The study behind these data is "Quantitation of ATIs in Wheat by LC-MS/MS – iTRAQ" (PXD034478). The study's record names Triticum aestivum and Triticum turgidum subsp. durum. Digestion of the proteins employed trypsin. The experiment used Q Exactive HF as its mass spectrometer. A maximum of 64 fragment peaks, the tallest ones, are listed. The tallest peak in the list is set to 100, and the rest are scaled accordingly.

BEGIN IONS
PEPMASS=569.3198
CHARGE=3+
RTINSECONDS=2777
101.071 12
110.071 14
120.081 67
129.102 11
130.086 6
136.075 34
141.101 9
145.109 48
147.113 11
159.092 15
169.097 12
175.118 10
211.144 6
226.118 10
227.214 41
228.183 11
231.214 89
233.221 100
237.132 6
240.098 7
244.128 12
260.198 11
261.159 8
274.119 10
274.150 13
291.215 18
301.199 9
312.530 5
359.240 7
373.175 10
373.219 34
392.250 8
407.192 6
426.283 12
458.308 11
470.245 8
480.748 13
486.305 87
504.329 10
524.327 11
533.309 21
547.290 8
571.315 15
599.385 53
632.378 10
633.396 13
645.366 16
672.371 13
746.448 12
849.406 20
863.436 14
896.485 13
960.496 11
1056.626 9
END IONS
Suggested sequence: (+144.10)-EVLLFPAM(+15.99)K(+144.10)PQE
Posterior probability: 99%
Not ruled out: none found
PTMs: an iTRAQ 4-plex tag on the N-terminus, oxidation on M8 and an iTRAQ 4-plex tag on K9; Calculated mass: 1704.9364 Da; Precursor error: +0.7 ppm; Matched intensity: 38%; Backbone bonds with an ion: 8 of 11; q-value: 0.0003
Labelled peaks: 101.07 (imm Q), 120.08 (imm F), 145.11 (whole tag), 274.15 (b1), 373.18 (y3), 373.22 (b2), 458.31 (a3), 480.75 (y7++), 486.31 (b3), 599.39 (b4), 645.37 (y4), 746.45 (b5), 863.44 (y6), 960.50 (y7)